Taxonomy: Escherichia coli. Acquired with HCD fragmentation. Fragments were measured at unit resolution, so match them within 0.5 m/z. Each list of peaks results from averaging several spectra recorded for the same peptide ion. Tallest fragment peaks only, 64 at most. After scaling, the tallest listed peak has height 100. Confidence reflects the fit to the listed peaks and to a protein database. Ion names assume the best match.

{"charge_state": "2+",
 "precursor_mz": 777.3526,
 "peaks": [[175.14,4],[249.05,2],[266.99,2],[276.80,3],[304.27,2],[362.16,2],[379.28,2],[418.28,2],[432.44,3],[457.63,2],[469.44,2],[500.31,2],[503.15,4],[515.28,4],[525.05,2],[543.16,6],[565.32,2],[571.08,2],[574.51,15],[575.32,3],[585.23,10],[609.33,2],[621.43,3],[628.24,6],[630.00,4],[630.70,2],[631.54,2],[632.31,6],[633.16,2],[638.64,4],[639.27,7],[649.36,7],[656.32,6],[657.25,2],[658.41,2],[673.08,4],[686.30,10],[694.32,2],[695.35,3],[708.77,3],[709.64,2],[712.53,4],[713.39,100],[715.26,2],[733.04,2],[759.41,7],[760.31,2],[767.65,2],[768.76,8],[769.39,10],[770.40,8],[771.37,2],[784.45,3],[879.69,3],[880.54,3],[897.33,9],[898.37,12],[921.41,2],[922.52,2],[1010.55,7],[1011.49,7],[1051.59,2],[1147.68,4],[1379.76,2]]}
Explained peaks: 175.14: y1, 304.27: y2, 515.28: a4, 543.16: b4, 574.51: y9²⁺, 628.24: a5, 656.32: b5, 657.25: b5 M+1, 784.45: b6, 880.54: y7-H2O, 898.37: y7, 921.41: b7, 1011.49: y8
Candidates: {"FEEHLQHEAEER": "secure, 99%"}
Molecular formula: C66H96N20O24
Calculated mass: 1552.6906 Da
Intensity explained: 20%
Cleavages seen: 7 of 11
Stretches of unproven order: F1-E3, E8-E10